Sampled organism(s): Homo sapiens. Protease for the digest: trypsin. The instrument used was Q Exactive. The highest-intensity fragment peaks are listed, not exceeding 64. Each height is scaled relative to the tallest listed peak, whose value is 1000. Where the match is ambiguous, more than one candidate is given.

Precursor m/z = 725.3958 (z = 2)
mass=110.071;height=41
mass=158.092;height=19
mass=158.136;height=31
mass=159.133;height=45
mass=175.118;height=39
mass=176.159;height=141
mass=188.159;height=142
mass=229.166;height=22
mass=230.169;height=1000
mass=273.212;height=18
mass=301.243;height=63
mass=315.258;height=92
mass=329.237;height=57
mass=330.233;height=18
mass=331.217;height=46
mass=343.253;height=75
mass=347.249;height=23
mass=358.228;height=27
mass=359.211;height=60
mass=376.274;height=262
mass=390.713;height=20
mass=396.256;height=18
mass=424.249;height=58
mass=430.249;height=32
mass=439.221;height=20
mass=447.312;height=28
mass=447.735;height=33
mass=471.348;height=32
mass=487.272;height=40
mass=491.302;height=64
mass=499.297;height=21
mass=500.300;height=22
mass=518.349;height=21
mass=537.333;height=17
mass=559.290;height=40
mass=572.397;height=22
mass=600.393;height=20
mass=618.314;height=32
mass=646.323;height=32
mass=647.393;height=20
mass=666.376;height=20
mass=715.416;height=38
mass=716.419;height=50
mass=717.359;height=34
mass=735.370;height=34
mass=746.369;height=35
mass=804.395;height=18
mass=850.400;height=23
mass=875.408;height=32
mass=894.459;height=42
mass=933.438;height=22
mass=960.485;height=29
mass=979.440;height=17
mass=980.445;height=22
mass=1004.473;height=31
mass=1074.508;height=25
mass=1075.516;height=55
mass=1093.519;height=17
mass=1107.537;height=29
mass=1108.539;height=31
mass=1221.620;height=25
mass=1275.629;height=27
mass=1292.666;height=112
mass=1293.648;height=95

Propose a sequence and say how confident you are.
IK(+229.16)EDEDDK(+229.16) (98%)

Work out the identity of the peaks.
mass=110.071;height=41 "none"
mass=158.092;height=19 "none"
mass=158.136;height=31 "none"
mass=159.133;height=45 "none"
mass=175.118;height=39 "none"
mass=176.159;height=141 "none"
mass=188.159;height=142 "none"
mass=229.166;height=22 "none"
mass=230.169;height=1000 "whole tag"
mass=273.212;height=18 "none"
mass=301.243;height=63 "none"
mass=315.258;height=92 "none"
mass=329.237;height=57 "none"
mass=330.233;height=18 "none"
mass=331.217;height=46 "none"
mass=343.253;height=75 "none"
mass=347.249;height=23 "none"
mass=358.228;height=27 "none"
mass=359.211;height=60 "none"
mass=376.274;height=262 "y1+"
mass=390.713;height=20 "none"
mass=396.256;height=18 "none"
mass=424.249;height=58 "none"
mass=430.249;height=32 "none"
mass=439.221;height=20 "none"
mass=447.312;height=28 "none"
mass=447.735;height=33 "none"
mass=471.348;height=32 "b2+"
mass=487.272;height=40 "none"
mass=491.302;height=64 "y2+"
mass=499.297;height=21 "none"
mass=500.300;height=22 "none"
mass=518.349;height=21 "none"
mass=537.333;height=17 "none"
mass=559.290;height=40 "none"
mass=572.397;height=22 "a3+"
mass=600.393;height=20 "b3+"
mass=618.314;height=32 "none"
mass=646.323;height=32 "none"
mass=647.393;height=20 "none"
mass=666.376;height=20 "none"
mass=715.416;height=38 "b4+"
mass=716.419;height=50 "none"
mass=717.359;height=34 "y4-H2O+"
mass=735.370;height=34 "y4+"
mass=746.369;height=35 "none"
mass=804.395;height=18 "none"
mass=850.400;height=23 "y5+"
mass=875.408;height=32 "none"
mass=894.459;height=42 "none"
mass=933.438;height=22 "none"
mass=960.485;height=29 "none"
mass=979.440;height=17 "y6+"
mass=980.445;height=22 "none"
mass=1004.473;height=31 "none"
mass=1074.508;height=25 "b7+"
mass=1075.516;height=55 "none"
mass=1093.519;height=17 "none"
mass=1107.537;height=29 "none"
mass=1108.539;height=31 "none"
mass=1221.620;height=25 "none"
mass=1275.629;height=27 "none"
mass=1292.666;height=112 "none"
mass=1293.648;height=95 "none"

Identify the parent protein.
Putative endoplasmin-like protein (HSP90B2P, Q58FF3), residues 340 to 347 (not unique: other genes encoding it, 1).